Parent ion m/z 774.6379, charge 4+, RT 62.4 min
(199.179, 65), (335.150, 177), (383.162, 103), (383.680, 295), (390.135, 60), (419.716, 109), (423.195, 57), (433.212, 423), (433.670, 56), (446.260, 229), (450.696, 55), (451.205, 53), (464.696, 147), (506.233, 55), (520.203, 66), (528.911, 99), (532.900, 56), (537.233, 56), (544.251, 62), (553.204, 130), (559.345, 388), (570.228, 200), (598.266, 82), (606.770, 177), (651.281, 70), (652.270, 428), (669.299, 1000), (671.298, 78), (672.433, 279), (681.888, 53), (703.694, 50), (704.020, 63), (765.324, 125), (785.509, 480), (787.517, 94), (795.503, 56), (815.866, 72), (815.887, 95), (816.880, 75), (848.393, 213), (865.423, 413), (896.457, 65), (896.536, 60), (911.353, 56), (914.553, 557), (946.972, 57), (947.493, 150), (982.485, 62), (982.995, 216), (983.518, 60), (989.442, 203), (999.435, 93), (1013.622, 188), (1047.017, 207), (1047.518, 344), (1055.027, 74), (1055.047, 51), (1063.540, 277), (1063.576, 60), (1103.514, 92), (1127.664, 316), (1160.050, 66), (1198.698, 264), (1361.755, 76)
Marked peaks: y4 = 446.260, y5 +L = 559.345, y6 +I = 672.433, y7 +L = 785.509, y8 +E = 914.553, y9 +V = 1013.622, y10 +N = 1127.664, y11 +A = 1198.698, y12 +Y = 1361.755, y20++ = 1063.540, y8-H2O = 896.536, y20-NH3++ = 1055.027, int. PGGPN = 423.195
Possible identities:
  (cam)-MADHYVPVPGGPNNNNYANVELILDIAK, less likely
  MADH(cam)YVPVPGGPNNNNYANVELILDIAK, less likely
  M(cam)ADHYVPVPGGPNNNNYANVELILDIAK, less likely
The peaks do not settle the modification site.

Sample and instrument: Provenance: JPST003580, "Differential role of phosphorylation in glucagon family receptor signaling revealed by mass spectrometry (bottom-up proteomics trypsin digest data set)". Biological source: Homo sapiens. Sample details: strain: FreeStyle 293-F; material: cells; treatment: vehicle (DMSO); time: 10 min. The digesting enzyme was trypsin.